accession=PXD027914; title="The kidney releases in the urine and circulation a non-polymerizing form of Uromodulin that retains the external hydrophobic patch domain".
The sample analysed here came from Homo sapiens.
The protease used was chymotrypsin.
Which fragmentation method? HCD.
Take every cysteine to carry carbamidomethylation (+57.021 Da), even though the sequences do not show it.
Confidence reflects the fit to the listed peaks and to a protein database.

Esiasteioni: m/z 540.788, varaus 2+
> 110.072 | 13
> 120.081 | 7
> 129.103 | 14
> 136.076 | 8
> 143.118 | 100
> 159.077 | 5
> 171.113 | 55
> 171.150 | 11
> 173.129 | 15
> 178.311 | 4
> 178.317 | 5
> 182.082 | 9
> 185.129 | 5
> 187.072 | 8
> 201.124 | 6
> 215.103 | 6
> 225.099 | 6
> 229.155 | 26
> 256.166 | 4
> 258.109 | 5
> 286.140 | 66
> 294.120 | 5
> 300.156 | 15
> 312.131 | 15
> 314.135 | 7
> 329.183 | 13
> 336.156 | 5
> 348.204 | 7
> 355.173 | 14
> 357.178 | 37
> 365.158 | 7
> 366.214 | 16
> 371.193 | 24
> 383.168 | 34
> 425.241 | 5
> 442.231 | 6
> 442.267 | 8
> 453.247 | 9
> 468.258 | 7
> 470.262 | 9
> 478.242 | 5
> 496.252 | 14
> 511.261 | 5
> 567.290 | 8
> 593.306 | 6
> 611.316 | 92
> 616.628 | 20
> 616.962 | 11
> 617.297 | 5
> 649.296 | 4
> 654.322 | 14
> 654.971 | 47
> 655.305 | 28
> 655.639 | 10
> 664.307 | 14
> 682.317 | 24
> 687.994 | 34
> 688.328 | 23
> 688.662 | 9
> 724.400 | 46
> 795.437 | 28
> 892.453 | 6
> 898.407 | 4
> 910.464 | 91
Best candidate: AVDALASSHPL
Confidence in the match: firm, 99%
Calculated monoisotopic mass: 1079.5611 Da
Cleavages seen: 7 of 10
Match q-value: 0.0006
Protein's organism: Homo sapiens
Matched peaks: 229.155 -> y(2), 366.214 -> y(3), 453.247 -> y(4), 611.316 -> y(6), 724.400 -> y(7), 795.437 -> y(8), 910.464 -> y(9), 171.113 -> b(2), 286.140 -> b(3), 357.178 -> b(4), 470.262 -> b(5), 348.204 -> y(3)-H2O, 593.306 -> y(6)-H2O, 892.453 -> y(9)-H2O, 143.118 -> a(2), 329.183 -> a(4), 442.267 -> a(5), 159.077 -> int. AS, 185.129 -> int. AL, 187.072 -> int. DA, 215.103 -> int. VD, 225.099 -> int. SH, 256.166 -> int. ALA, 294.120 -> int. SSH-H2O, 300.156 -> int. DAL, 312.131 -> int. SSH, 371.193 -> int. DALA, 383.168 -> int. ASSH, 110.072 -> immonium H